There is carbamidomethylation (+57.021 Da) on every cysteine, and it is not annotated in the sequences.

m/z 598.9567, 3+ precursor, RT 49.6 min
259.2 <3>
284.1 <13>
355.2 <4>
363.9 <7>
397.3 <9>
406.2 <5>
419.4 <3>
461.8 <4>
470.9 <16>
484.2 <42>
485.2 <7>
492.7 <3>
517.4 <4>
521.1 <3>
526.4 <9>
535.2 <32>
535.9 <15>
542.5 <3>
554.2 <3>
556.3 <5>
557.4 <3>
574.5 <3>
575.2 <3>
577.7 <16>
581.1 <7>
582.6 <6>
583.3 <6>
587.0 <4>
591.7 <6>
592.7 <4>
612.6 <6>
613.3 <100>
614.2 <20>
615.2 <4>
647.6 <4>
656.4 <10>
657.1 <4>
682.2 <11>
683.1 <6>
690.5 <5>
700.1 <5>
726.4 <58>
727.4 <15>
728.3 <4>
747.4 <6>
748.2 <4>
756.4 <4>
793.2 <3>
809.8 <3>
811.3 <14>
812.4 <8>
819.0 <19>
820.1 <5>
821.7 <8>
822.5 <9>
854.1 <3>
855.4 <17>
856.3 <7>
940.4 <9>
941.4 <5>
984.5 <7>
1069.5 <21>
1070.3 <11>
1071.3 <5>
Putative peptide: ASGEHVTEEEIESLMK(+6.02) (99%)
Modified residues: a heavy SILAC label on K16; Elemental formula: C68[13C]6H121N19O30S; Precursor error: +1.9 ppm; Bonds covered: 9 of 15; Protein's organism: Mus musculus; Observed mass: 1793.848 Da; Residues whose order the peaks leave open: A1-S2, G3-T7, S13-L14
Matched peaks:
259.2 <3> = n/a
284.1 <13> = y2
355.2 <4> = n/a
363.9 <7> = n/a
397.3 <9> = y3 or b8-18^2+
406.2 <5> = b8^2+
419.4 <3> = n/a
461.8 <4> = n/a
470.9 <16> = b9^2+
484.2 <42> = y4
485.2 <7> = y4 isotope
492.7 <3> = y8^2+
517.4 <4> = n/a
521.1 <3> = n/a
526.4 <9> = b10-18^2+
535.2 <32> = b10^2+
535.9 <15> = n/a
542.5 <3> = n/a
554.2 <3> = n/a
556.3 <5> = n/a
557.4 <3> = n/a
574.5 <3> = n/a
575.2 <3> = n/a
577.7 <16> = n/a
581.1 <7> = n/a
582.6 <6> = n/a
583.3 <6> = n/a
587.0 <4> = n/a
591.7 <6> = b11^2+
592.7 <4> = n/a
612.6 <6> = n/a
613.3 <100> = y5
614.2 <20> = y5 isotope
615.2 <4> = n/a
647.6 <4> = n/a
656.4 <10> = b12^2+
657.1 <4> = n/a
682.2 <11> = b7
683.1 <6> = b7 isotope
690.5 <5> = n/a
700.1 <5> = n/a
726.4 <58> = y6
727.4 <15> = y6 isotope
728.3 <4> = n/a
747.4 <6> = n/a
748.2 <4> = n/a
756.4 <4> = b14^2+
793.2 <3> = n/a
809.8 <3> = n/a
811.3 <14> = b8
812.4 <8> = b8 isotope
819.0 <19> = y14^2+
820.1 <5> = n/a
821.7 <8> = b15^2+
822.5 <9> = n/a
854.1 <3> = n/a
855.4 <17> = y7
856.3 <7> = y7 isotope
940.4 <9> = b9
941.4 <5> = b9 isotope
984.5 <7> = y8
1069.5 <21> = b10
1070.3 <11> = b10 isotope
1071.3 <5> = n/a

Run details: The sample is from Mus musculus. The sample: treatment: pulsed SILAC heavy lysine diet. The digesting enzyme was trypsin. MS/MS fragmentation: CID. Low-resolution MS/MS; allow 0.5 m/z on fragment masses.